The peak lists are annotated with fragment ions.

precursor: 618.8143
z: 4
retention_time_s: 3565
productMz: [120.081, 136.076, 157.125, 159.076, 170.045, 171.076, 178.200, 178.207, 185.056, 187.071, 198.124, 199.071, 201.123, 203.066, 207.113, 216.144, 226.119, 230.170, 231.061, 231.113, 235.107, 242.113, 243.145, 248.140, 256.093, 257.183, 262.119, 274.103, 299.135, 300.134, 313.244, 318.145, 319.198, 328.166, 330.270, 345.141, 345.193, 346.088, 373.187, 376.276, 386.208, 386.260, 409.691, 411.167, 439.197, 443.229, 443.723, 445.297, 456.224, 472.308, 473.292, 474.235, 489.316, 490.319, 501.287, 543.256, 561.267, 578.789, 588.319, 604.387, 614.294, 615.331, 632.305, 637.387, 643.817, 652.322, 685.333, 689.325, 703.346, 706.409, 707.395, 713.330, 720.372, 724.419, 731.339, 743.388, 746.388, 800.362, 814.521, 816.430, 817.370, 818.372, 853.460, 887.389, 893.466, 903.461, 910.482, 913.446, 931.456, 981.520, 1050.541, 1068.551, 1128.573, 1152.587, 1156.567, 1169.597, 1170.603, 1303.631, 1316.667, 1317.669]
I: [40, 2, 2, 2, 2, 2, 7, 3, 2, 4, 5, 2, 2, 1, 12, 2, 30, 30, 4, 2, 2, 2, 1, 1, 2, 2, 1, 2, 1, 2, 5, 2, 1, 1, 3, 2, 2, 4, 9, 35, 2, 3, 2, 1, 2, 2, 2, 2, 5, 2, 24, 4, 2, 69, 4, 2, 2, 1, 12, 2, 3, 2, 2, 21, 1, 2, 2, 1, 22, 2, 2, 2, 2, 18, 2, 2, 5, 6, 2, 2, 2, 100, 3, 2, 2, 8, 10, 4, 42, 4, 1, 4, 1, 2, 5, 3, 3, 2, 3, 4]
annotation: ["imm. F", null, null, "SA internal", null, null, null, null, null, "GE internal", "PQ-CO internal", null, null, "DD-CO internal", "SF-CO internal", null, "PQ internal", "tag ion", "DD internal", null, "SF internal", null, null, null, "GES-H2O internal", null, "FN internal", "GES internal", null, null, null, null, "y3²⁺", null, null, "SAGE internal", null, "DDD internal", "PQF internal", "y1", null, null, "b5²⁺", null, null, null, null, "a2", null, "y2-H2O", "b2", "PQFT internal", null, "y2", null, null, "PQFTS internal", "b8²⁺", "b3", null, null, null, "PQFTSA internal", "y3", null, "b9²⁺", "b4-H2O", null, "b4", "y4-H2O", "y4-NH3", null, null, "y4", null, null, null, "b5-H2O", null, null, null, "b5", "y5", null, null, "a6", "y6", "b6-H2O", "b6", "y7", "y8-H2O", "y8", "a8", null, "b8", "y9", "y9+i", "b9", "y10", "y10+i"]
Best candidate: DK[TMT6plex]DDDLPQFTSAGESFNK[TMT6plex] [0.98]
Modified residues: a TMT 6/10/11-plex tag on K2 and a TMT 6/10/11-plex tag on K18 | Chemical formula: C102[13C]8H168N24[15N]2O38 | Theoretical neutral mass: 2471.2222 Da | Share of listed intensity explained: 85% | Protein's organism: Mus musculus | Neutral mass: 2471.228 Da | Residues the ladder does not order: D1-K2, P7-Q8

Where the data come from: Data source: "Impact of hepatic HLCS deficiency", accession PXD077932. organism=Mus musculus. Conditions of this sample: run type: fraction series; material: liver; genotype: Hlcs floxed; time: 24 h fasted; tmt mix: eGFP-injected control and iCre-injected Hlcs liver knockout; fraction: 18. Protease: trypsin. Spectra were recorded on Orbitrap Fusion Lumos using HCD fragmentation.